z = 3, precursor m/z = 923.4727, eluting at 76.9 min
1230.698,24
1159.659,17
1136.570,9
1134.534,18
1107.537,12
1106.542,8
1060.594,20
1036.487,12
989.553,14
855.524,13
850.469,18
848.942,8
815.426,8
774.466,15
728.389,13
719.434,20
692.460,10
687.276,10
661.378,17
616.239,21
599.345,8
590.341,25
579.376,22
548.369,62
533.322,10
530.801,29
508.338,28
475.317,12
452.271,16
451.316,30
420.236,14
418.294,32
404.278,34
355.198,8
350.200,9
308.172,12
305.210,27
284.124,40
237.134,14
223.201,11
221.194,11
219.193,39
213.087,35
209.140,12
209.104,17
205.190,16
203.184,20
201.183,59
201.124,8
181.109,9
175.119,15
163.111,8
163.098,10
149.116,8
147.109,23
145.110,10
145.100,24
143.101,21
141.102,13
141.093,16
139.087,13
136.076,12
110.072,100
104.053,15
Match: [iTRAQ8plex]-IMN[Deamidated]GEADAMSLDGGFVYIAGK[iTRAQ8plex]
Match confidence: 80%
Other possibilities: none of these (prob. 20%)
Matched peaks:
y1+	451.316
y2+	508.338
y3+	579.376
y4+	692.460
y5+	855.524
b1+	418.294
b7+	1036.487
b8+	1107.537
imm. M	104.053
imm. Y	136.076
intact tag	305.210

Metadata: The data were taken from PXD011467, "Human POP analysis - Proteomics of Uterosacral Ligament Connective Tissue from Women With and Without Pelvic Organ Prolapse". In terms of species, the sample is from Homo sapiens. Sample conditions: material: uterosacral ligament connective tissue. Proteolysis was carried out with trypsin. The instrument used was Q Exactive.